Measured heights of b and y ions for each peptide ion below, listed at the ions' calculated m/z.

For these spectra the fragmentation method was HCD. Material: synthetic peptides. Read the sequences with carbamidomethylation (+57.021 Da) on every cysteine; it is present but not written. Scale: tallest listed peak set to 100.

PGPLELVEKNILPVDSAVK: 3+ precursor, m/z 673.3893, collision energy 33
147.113	7	y1
155.081	11	b2
246.181	4	y2
252.134	3	b3
317.218	2	y3
358.203	11	y7²⁺
365.218	7	b4
404.250	11	y4
414.745	2	y8²⁺
482.279	1	b9²⁺
494.261	12	b5
519.277	7	y5
539.301	13	b10²⁺
592.356	2	y11²⁺
595.843	10	b11²⁺
607.345	13	b6
618.346	4	y6
652.385	3	b12²⁺
706.413	15	b7
715.398	100	y7
762.953	2	y14²⁺
827.475	4	y15²⁺
828.483	28	y8
835.456	11	b8
884.017	2	y16²⁺
932.543	5	y17²⁺
941.567	8	y9
961.054	8	y18²⁺
963.551	9	b9
1055.609	9	y10
1077.594	3	b10
1183.704	3	y11
1190.678	4	b11
1303.762	2	b12
1312.747	2	y12

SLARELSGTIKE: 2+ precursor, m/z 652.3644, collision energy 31
148.060	10	y1
201.123	10	b2
276.155	76	y2
389.239	10	y3
458.248	5	b9²⁺
670.388	10	b6
757.420	5	b7
814.442	10	b8
915.489	48	b9
1028.573	100	b10

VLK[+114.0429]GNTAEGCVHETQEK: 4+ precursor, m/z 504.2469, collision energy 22
213.160	10	b2
313.685	1	b5²⁺
364.208	7	b6²⁺
399.727	5	b7²⁺
429.859	4	y11³⁺
435.719	1	y7²⁺
455.298	2	b3
463.542	4	y12³⁺
464.248	1	b8²⁺
503.909	4	b13³⁺
505.262	1	y4
512.319	1	b4
544.245	28	y9²⁺
601.276	53	y15³⁺
608.767	100	y10²⁺
626.362	4	b5
634.304	11	y5
638.971	18	y16³⁺
644.285	34	y11²⁺
694.809	7	y12²⁺
727.410	7	b6
771.363	3	y6
780.341	3	y14²⁺
798.447	2	b7

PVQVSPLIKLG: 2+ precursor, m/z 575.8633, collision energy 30
189.123	16	y2
197.128	75	b2
317.218	63	y3
320.723	7	y6²⁺
325.187	100	b3
364.239	6	y7²⁺
424.255	39	b4
430.302	8	y4
477.803	4	y9²⁺
511.287	37	b5
538.347	17	b10²⁺
608.340	5	b6
640.439	39	y6
721.424	34	b7
727.471	41	y7
826.540	27	y8
834.508	42	b8
954.598	49	y9
1053.667	13	y10